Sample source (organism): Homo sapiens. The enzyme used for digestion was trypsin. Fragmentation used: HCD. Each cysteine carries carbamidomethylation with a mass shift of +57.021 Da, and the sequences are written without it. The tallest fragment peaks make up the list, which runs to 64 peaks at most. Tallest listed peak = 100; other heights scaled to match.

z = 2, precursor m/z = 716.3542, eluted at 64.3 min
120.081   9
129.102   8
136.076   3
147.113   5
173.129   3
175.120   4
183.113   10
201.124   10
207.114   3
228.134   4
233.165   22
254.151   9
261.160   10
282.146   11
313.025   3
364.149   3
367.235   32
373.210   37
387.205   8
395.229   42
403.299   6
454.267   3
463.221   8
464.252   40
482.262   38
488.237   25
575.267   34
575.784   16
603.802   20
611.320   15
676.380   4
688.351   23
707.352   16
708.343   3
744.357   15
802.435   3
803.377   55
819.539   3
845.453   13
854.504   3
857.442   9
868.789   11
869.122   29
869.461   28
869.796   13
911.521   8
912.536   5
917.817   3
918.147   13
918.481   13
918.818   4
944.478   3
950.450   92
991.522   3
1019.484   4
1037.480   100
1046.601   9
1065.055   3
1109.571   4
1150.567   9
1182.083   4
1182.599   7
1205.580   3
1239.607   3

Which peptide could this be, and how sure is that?
[Gln->pyro-Glu]-QGILSFDLSDPEK (99%)

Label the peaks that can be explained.
120.081 = imm. F, 129.102 = y1-H2O, 147.113 = y1, 173.129 = int(LS-CO), 183.113 = int(LS-H2O), 201.124 = int(LS), 254.151 = a3, 282.146 = b3, 367.235 = a4, 373.210 = y3, 395.229 = b4, 454.267 = a5, 463.221 = int(LSFD), 464.252 = b5-H2O, 482.262 = b5, 488.237 = y4, 575.267 = y5, 575.784 = y10 2+, 611.320 = b6-H2O, 688.351 = y6, 707.352 = precursor-H2O 2+, 744.357 = b7, 803.377 = y7, 857.442 = b8, 944.478 = b9, 950.450 = y8, 1037.480 = y9, 1150.567 = y10

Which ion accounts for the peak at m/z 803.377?
m/z 803.377 is labelled y7, which refers to the last 7 residues (DLSDPEK), charge 1+.

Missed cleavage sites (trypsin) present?
Missed sites: 0.

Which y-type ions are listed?
y1, y3, y4, y5, y6, y7, y8, y9 and y10.